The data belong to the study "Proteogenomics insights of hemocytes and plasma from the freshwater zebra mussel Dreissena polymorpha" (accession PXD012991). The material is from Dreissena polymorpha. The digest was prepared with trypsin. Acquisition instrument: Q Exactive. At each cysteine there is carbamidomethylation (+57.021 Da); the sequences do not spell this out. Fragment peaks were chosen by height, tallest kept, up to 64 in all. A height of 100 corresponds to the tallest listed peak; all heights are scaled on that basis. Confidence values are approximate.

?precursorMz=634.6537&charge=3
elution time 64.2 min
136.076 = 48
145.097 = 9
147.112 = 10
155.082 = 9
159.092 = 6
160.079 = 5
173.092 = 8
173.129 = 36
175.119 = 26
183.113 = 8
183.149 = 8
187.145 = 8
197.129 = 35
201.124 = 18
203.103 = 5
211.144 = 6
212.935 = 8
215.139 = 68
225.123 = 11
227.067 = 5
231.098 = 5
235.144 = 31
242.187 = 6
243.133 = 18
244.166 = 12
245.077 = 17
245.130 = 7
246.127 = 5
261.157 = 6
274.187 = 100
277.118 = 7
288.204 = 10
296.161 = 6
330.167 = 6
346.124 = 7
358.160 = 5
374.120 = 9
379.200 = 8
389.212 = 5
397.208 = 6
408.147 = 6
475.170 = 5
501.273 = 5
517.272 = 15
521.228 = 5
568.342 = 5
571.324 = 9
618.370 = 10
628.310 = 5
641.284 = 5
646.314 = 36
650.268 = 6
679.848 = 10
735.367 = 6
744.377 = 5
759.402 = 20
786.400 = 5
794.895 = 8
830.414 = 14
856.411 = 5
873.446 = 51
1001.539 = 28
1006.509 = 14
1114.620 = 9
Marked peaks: y(1) +R = 175.119, y(2) +V = 274.187, y(3) +D = 389.212, y(4) +Q = 517.272, y(5) +E = 646.314, y(6) +I = 759.402, y(7) +N = 873.446, y(8) +K = 1001.539, y(8)^2+ = 501.273, y(9) +L = 1114.620, y(11)^2+ +DE = 679.848, y(12)^2+ +E = 744.377, y(13)^2+ +T = 794.895, y(14)^2+ +A = 830.414, b(2) +EL = 243.133, y(5)-H2O = 628.310, y(7)-NH3 = 856.411, y(12)-H2O^2+ = 735.367, b(2)-H2O = 225.123, b(3)-H2O = 296.161, b(4)-H2O = 397.208, b(6)-H2O = 641.284, a(2) = 215.139, AT-CO internal = 145.097, AT-H2O internal = 155.082, AT internal = 173.092, TE-CO internal = 203.103, ED-H2O internal = 227.067, TE internal = 231.098, LK internal = 242.187, ED internal = 245.077, TED internal = 346.124, DEL internal = 358.160, EDE internal = 374.120, TEDE internal = 475.170
Sequence: ELATEDELKNIEQDVR
Certainty: 99%
Formula: C79H132N22O32
Calculated mass: 1900.9378 Da
Mass error: +0.8 ppm
Backbone bonds with an ion: 13 of 15
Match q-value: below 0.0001
Protein match: pyruvate dehydrogenase (acetyl-transferring) (DPMN_043277, A0A9D4HXP1)
Residues: 224-239
Protein's organism: Dreissena polymorpha
Measured neutral mass: 1900.939 Da